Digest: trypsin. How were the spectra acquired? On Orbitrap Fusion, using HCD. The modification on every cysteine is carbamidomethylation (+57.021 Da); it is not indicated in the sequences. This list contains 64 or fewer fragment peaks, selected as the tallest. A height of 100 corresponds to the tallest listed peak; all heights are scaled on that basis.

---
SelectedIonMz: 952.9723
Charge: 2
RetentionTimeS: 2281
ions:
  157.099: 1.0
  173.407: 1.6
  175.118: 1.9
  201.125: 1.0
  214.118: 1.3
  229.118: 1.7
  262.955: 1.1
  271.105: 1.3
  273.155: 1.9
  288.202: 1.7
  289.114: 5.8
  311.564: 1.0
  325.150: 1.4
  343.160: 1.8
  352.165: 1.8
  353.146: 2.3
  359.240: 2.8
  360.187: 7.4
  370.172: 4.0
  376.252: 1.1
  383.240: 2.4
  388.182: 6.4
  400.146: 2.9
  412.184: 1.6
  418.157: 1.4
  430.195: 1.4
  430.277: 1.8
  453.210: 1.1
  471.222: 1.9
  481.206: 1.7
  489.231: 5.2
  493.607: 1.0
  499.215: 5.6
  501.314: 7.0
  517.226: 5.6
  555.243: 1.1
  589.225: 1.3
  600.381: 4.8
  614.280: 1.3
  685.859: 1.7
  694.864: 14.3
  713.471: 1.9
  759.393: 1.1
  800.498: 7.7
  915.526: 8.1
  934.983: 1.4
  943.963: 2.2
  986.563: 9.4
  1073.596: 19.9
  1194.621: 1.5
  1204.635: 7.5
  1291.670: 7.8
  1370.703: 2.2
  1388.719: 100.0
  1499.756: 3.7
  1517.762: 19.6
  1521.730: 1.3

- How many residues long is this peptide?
  Its length is 20 residues.

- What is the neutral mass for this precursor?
  First m/z − 1.00728, then × 2: 1903.930 Da.

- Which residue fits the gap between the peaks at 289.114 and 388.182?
  The gap comes to 99.068. The residue that fits is valine (V), residue mass 99.068.

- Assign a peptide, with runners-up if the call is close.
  {"SSGGVEPSMSADSIVAAALR": "firm, 99%"}

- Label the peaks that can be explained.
  y1 (175.118); y2 (288.202); y3 (359.240); y4 (430.277); y5 (501.314); y6 (600.381); y7 (713.471); y8 (800.498); y9 (915.526); y10 (986.563); y11 (1073.596); y12 (1204.635); y13 (1291.670); y14 (1388.719); y14++ (694.864); y15 (1517.762); b4 (289.114); b5 (388.182); b6 (517.226); b7 (614.280); y14-H2O (1370.703); y14-H2O++ (685.859); y15-H2O (1499.756); b4-H2O (271.105); b5-H2O (370.172); b6-H2O (499.215); a5 (360.187); a6 (489.231); prec-H2O++ (943.963); int GV (157.099); int SI (201.125); int GGV (214.118); int VE (229.118); int GGVE (343.160); int PSMSAD (589.225)

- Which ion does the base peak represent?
  The ion y14 gives the peak at m/z 1388.719; it corresponds to the last 14 residues (PSMSADSIVAAALR), charge 1+.

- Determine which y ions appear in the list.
  y1, y2, y3, y4, y5, y6, y7, y8, y9, y10, y11, y12, y13, y14 and y15.

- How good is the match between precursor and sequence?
  The deviation from the calculated m/z of 952.9727 is -0.5 ppm.